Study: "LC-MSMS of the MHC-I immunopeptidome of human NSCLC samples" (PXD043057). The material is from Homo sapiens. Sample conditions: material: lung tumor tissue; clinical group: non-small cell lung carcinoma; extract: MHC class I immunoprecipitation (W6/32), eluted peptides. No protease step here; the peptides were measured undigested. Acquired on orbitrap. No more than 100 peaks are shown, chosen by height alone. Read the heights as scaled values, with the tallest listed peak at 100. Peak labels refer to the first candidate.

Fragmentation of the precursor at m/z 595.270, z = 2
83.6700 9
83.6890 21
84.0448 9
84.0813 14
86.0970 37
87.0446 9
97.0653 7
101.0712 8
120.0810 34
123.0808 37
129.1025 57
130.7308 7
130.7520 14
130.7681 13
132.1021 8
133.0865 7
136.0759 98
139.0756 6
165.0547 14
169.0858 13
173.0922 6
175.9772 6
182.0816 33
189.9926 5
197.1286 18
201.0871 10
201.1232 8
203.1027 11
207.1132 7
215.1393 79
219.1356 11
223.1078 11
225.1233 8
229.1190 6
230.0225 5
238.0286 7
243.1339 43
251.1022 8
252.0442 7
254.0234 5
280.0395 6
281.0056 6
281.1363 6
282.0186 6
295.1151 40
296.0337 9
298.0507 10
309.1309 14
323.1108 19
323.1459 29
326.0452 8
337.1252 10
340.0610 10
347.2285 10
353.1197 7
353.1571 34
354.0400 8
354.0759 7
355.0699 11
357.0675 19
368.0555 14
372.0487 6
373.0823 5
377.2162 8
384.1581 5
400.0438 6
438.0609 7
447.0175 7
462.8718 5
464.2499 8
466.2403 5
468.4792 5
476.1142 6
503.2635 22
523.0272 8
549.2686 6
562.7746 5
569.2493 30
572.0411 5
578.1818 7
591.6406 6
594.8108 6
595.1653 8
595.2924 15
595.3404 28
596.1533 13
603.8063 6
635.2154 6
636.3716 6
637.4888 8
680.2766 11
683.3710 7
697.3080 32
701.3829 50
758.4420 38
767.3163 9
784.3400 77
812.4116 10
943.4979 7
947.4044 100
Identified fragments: y7 at 947.4044; Y immonium at 136.0759; a2 at 215.1393; y6 at 784.3400; b2 at 243.1339; L/I immonium at 86.0970; y1 at 182.0816; y5 at 697.3080; y4 at 569.2493; y5-NH3 at 680.2766; y6-NH3 at 767.3163; E-H2O immonium at 84.0448; Q immonium at 101.0712; b2-H2O at 225.1233; y3 at 466.2403; y6-NH3++ at 384.1581
Peptide call: EIYSQCQRY (0.99)
Molecular formula: C51H76N14O17S
Theoretical neutral mass: 1188.5234 Da
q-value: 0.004
Organism: Homo sapiens
Neutral mass: 1188.525 Da
Stretches of unproven order: E1-I2, Q7-R8